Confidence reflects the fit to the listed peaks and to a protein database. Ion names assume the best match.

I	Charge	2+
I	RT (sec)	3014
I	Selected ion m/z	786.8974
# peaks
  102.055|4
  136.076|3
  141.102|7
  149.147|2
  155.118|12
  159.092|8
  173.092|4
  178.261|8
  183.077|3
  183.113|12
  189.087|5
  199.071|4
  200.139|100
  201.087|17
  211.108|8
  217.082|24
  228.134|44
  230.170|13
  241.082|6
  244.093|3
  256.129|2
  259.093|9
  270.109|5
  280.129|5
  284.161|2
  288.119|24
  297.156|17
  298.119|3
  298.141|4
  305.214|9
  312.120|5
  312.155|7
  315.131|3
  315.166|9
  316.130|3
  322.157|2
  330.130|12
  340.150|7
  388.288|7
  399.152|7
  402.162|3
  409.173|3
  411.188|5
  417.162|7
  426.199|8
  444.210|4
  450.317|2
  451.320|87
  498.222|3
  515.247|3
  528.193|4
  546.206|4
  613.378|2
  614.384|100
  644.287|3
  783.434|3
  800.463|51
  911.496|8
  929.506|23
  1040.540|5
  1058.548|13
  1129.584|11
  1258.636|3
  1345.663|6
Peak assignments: 451.320 y1; 614.384 y2; 800.463 y3; 929.506 y4; 1058.548 y5; 1129.584 y6; 1258.636 y7; 1345.663 y8; 228.134 b2; 315.166 b3; 444.210 b4; 515.247 b5; 644.287 b6; 783.434 y3-NH3; 911.496 y4-H2O; 1040.540 y5-H2O; 211.108 b2-NH3; 297.156 b3-H2O; 298.141 b3-NH3; 426.199 b4-H2O; 498.222 b5-NH3; 200.139 a2; 173.092 int(EA-CO); 183.077 int(EA-H2O); 189.087 int(SE-CO); 199.071 int(SE-H2O); 201.087 int(EA); 217.082 int(SE); 241.082 int(EE-H2O); 259.093 int(EE); 270.109 int(SEA-H2O); 288.119 int(SEA); 298.119 int(EW-H2O); 312.120 int(EAE-H2O); 316.130 int(EW); 330.130 int(EAE); 417.162 int(SEAE); 102.055 imm(E); 136.076 imm(Y); 159.092 imm(W); 305.214 tag ion
Candidate peptides:
* NISEAEEWYK[TMTpro] (near certain)
Error: +0.6 ppm | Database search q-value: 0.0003 | Protein match: Desmin (Des, P31001) | Species: Mus musculus

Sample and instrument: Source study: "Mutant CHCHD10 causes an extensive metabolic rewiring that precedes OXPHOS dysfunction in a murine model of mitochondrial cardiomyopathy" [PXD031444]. The biological source of the sample is Mus musculus. The sample: material: heart. Digestion protease: trypsin. Instrument and fragmentation method: Orbitrap Fusion Lumos, HCD.